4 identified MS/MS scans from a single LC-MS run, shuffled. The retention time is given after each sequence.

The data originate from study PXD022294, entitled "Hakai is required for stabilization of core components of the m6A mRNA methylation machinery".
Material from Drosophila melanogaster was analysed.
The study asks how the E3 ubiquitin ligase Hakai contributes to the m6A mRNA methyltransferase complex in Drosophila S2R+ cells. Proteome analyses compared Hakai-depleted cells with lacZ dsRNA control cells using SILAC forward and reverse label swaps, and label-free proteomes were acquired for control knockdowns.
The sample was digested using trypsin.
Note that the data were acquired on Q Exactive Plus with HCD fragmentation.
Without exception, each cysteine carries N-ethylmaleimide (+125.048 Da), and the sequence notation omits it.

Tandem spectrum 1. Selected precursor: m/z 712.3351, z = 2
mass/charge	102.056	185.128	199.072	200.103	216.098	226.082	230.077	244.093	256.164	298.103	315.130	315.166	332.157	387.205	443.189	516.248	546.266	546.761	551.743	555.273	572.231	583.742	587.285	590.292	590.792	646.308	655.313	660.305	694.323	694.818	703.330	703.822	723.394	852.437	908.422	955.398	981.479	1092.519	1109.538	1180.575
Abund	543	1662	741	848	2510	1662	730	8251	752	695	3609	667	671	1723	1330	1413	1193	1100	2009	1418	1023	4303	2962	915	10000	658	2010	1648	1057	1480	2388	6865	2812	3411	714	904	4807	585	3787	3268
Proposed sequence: NEAQEEK[+8.0142]AEMAR[+10.0083] - near certain, 99%
Fragment assignments: 102.056 [imm E], 185.128 [y(1)], 200.103 [int AQ], 216.098 [a(2)], 226.082 [b(2)-H2O], 244.093 [b(2)], 256.164 [y(2)], 298.103 [b(3)-NH3], 315.130 [b(3)], 387.205 [y(3)], 443.189 [b(4)], 516.248 [y(4)], 546.266 [y(9)-H2O 2+], 546.761 [y(9)-NH3 2+], 555.273 [y(9) 2+], 572.231 [b(5)], 587.285 [y(5)], 590.792 [y(10) 2+], 646.308 [y(11)-H2O 2+], 655.313 [y(11) 2+], 703.330 [prec-H2O 2+], 703.822 [prec-NH3 2+], 723.394 [y(6)], 852.437 [y(7)], 908.422 [b(8)], 981.479 [y(8)], 1092.519 [y(9)-NH3], 1109.538 [y(9)], 1180.575 [y(10)]
RT: 18.7 min

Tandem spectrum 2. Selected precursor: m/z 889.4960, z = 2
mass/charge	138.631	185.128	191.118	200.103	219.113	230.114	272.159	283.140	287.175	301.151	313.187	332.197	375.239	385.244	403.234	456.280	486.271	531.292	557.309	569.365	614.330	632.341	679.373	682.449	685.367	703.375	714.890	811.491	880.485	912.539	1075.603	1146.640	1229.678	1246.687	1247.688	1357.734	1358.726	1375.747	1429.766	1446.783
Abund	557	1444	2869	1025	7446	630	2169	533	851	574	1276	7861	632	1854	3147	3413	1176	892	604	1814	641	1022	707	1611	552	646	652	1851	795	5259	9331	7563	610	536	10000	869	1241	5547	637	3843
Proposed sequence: AFLAQTAYTELLALSR[+10.0083] - near certain, 99%
Fragment assignments: 185.128 [y(1)], 191.118 [a(2)], 200.103 [int AQ], 219.113 [b(2)], 230.114 [int QT], 272.159 [y(2)], 283.140 [int AQT-H2O], 301.151 [int AQT], 313.187 [int LAQ], 332.197 [b(3)], 375.239 [a(4)], 385.244 [y(3)], 403.234 [b(4)], 456.280 [y(4)], 531.292 [b(5)], 569.365 [y(5)], 614.330 [b(6)-H2O], 632.341 [b(6)], 679.373 [y(12)-H2O 2+], 682.449 [y(6)], 685.367 [b(7)-H2O], 703.375 [b(7)], 714.890 [y(13)-H2O 2+], 811.491 [y(7)], 880.485 [prec-H2O 2+], 912.539 [y(8)], 1075.603 [y(9)], 1146.640 [y(10)], 1229.678 [y(11)-H2O], 1247.688 [y(11)], 1357.734 [y(12)-H2O], 1358.726 [y(12)-NH3], 1375.747 [y(12)], 1429.766 [y(13)-NH3], 1446.783 [y(13)]
RT: 152.4 min

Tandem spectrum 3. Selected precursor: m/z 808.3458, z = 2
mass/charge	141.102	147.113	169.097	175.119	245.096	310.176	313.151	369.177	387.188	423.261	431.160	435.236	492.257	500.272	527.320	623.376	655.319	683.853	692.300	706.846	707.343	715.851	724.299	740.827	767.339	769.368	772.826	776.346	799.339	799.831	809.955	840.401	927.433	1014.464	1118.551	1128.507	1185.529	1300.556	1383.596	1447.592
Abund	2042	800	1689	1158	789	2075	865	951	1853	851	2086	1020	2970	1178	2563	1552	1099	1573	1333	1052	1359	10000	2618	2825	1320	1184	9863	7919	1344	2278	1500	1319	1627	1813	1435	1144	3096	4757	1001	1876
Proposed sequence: APM[+15.9949]N[+0.9840]GNSSANYGPYR - near certain, 99%
Fragment assignments: 141.102 [a(2)], 169.097 [b(2)], 175.119 [y(1)], 245.096 [int PM[+15.9949]], 431.160 [b(4)], 435.236 [y(3)], 492.257 [y(4)], 655.319 [y(5)], 692.300 [y(13)-CH4SO 2+], 724.299 [y(13) 2+], 740.827 [y(14)-CH4SO 2+], 769.368 [y(6)], 772.826 [y(14) 2+], 776.346 [prec-CH4SO 2+], 799.339 [prec-H2O 2+], 799.831 [prec-NH3 2+], 840.401 [y(7)], 927.433 [y(8)], 1014.464 [y(9)], 1128.507 [y(10)], 1185.529 [y(11)], 1300.556 [y(12)], 1383.596 [y(13)-CH4SO], 1447.592 [y(13)]
RT: 40.3 min

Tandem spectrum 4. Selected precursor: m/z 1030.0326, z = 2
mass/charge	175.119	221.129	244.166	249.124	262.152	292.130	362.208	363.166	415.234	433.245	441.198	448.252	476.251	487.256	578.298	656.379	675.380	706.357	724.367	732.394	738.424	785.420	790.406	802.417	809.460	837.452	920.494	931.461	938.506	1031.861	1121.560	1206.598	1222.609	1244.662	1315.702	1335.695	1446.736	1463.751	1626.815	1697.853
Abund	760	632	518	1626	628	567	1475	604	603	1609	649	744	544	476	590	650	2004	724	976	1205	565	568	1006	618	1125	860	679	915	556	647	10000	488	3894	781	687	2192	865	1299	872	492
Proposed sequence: TFIAYQLTPSFN[+0.9840]NISVSR - near certain, 98%
Fragment assignments: 175.119 [y(1)], 221.129 [a(2)], 249.124 [b(2)], 262.152 [y(2)], 292.130 [int YQ], 362.208 [b(3)], 363.166 [int AYQ], 415.234 [b(4)-H2O], 433.245 [b(4)], 448.252 [y(4)], 476.251 [int IAYQ], 578.298 [b(5)-H2O], 675.380 [y(6)], 706.357 [b(6)-H2O], 724.367 [b(6)], 790.406 [y(7)], 809.460 [a(7)], 837.452 [b(7)], 920.494 [b(8)-H2O], 938.506 [b(8)], 1121.560 [y(10)], 1222.609 [y(11)], 1335.695 [y(12)], 1446.736 [y(13)-NH3], 1463.751 [y(13)], 1626.815 [y(14)], 1697.853 [y(15)]
RT: 138.1 min